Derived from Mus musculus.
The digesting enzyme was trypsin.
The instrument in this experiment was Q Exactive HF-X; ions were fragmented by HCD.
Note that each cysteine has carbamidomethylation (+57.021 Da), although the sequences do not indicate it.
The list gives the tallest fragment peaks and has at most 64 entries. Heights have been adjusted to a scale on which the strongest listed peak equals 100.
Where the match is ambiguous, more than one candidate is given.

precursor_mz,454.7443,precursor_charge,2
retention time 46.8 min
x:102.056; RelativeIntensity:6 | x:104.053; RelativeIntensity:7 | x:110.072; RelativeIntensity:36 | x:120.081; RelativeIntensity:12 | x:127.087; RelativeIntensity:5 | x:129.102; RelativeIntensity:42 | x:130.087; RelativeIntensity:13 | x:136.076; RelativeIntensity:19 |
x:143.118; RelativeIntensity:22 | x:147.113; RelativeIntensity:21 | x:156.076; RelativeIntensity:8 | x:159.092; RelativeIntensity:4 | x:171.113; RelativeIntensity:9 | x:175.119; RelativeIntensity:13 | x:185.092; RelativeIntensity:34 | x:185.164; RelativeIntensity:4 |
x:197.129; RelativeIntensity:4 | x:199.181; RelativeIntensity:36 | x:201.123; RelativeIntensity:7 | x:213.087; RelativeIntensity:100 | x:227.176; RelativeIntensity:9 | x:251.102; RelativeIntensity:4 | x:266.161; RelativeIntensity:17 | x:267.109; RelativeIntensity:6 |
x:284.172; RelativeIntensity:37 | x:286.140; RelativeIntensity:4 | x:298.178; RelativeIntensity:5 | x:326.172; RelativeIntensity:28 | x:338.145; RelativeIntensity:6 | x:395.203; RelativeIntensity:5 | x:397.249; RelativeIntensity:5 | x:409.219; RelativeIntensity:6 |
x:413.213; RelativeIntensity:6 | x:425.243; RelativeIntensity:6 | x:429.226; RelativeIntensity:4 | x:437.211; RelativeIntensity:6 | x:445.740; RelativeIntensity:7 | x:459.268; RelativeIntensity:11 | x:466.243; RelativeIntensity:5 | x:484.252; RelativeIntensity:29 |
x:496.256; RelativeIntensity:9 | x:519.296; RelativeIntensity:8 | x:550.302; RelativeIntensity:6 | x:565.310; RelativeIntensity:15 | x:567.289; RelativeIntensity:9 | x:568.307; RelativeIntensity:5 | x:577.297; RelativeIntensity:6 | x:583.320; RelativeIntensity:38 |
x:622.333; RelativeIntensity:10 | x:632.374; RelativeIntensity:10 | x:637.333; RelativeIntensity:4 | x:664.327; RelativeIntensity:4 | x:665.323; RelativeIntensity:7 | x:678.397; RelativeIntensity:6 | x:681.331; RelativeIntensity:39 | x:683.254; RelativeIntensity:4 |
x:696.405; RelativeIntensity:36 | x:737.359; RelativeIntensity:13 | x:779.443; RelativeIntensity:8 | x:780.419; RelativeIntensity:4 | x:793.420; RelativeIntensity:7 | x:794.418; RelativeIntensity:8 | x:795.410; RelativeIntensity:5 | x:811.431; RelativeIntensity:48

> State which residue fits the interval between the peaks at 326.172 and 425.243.
Taking the difference yields 99.071, in agreement with valine (V), residue mass 99.068.

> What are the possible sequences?
PDIVAEHK (secure)

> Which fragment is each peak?
213.09 b2+, 811.43 y7+, 129.10 y1-H2O+, 583.32 y5+, 284.17 y2+, 110.07 H immonium, 696.41 y6+, 185.09 a2+, 484.25 y4+, 326.17 b3+, 143.12 internal VA-CO, 147.11 y1+, 266.16 y2-H2O+, 565.31 y5-H2O+, 130.09 y1-NH3+, 171.11 internal VA, 793.42 y7-H2O+, 445.74 p-H2O++, 413.21 y3+, 338.15 internal AEH, 678.40 y6-H2O+, 437.21 internal VAEH, 267.11 internal EH, 102.06 E immonium, 425.24 b4+, 466.24 y4-H2O+, 395.20 y3-H2O+, 298.18 a3+

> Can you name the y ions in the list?
y1, y2, y3, y4, y5, y6 and y7.